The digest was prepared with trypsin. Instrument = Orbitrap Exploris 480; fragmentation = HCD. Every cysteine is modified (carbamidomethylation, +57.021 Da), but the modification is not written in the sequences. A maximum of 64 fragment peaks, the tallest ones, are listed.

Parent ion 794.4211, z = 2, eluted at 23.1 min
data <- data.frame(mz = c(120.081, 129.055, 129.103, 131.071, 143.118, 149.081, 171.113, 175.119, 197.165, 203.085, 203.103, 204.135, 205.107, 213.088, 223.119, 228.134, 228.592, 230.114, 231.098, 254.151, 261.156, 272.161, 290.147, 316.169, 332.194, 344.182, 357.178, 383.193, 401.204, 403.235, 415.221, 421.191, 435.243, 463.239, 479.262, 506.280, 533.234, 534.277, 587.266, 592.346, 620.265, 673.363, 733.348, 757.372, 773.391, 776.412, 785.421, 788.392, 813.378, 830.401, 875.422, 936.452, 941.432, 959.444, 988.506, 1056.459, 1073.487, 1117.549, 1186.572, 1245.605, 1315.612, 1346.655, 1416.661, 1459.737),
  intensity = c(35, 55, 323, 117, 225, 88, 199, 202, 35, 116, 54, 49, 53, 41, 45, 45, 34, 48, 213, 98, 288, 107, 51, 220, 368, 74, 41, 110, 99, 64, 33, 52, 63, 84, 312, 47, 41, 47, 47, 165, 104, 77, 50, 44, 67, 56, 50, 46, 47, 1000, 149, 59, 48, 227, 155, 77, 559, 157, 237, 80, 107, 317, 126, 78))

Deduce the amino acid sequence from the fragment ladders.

The precursor ion at m/z 794.4211 carries charge 2+, so its neutral mass is 1586.828 Da.

Start at 19.018 (water plus a proton) and follow the y series from the C-terminus:
y1 175.119: +156.101 = R
y? 673.363: +498.244 = a gap of unknown composition
y? 788.392: +115.029 = D
y? 875.422: +87.030 = S
y? 988.506: +113.084 = L/I
y? 1117.549: +129.043 = E
y? 1245.605: +128.056 = Q
y? 1346.655: +101.050 = T
y? 1459.737: +113.082 = L/I
From the final y ion to the whole peptide (MH+): 128.10 = K

Putting the steps together: KLTQELSD<498.244>R. This is not a full sequence. I and L are not distinguished.

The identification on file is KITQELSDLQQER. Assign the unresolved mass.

LQQE accounts for the 498.244 gap (calc. 498.244).
The peptide's calculated mass is 1586.826 Da.

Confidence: 99%
Ions assigned:
175.119,y1
673.363,y5
788.392,y6
875.422,y7
988.506,y8
1117.549,y9
1245.605,y10
1346.655,y11
1459.737,y12
785.421,parent-H2O 2+